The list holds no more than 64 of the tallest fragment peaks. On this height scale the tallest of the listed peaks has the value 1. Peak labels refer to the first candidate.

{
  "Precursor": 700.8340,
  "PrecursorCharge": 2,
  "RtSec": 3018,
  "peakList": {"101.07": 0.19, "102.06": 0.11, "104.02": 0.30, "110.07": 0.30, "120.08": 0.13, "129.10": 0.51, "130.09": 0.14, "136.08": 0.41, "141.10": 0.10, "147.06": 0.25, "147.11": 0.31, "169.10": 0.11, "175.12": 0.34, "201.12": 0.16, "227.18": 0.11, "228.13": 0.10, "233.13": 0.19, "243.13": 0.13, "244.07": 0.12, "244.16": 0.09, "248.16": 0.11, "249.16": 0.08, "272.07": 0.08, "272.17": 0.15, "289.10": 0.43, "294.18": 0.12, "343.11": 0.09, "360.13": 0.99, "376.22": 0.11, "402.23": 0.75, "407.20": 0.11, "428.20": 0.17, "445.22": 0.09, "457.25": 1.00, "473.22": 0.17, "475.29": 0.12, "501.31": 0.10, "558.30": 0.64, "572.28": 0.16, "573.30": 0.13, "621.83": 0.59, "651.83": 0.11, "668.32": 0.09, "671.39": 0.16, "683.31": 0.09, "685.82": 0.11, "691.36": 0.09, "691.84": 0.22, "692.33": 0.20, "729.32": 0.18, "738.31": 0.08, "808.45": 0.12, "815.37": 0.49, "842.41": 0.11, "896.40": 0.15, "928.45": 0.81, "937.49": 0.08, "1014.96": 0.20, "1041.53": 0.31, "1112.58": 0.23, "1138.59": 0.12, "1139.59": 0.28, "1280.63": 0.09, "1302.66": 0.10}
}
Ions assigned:
mz,ion
175.12,y1 +R
457.25,y4 +PNA
572.28,y5 +D
815.37,y7 +NE
928.45,y8 +I
1041.53,y9 +I
1112.58,y10 +A
289.10,b2 +C(+71.04)N
360.13,b3 +A
473.22,b4 +I
272.07,b2-17
343.11,b3-17
147.06,a1
445.22,a4
692.33,prec-17^2
102.06,imm E
Best match: C(+71.04)NAIINEDPNAR (70%); or another sequence or form (30%)

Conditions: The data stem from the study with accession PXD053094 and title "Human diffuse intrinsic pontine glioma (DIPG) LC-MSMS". The sample material stems from Homo sapiens. Sample conditions: material: anti-Flag immunoprecipitate from whole-cell lysate; extract: Flag affinity pull-down, SDS-PAGE gel bands. Cleavage enzyme: trypsin. Acquisition details: instrument Q Exactive HF, fragmentation HCD.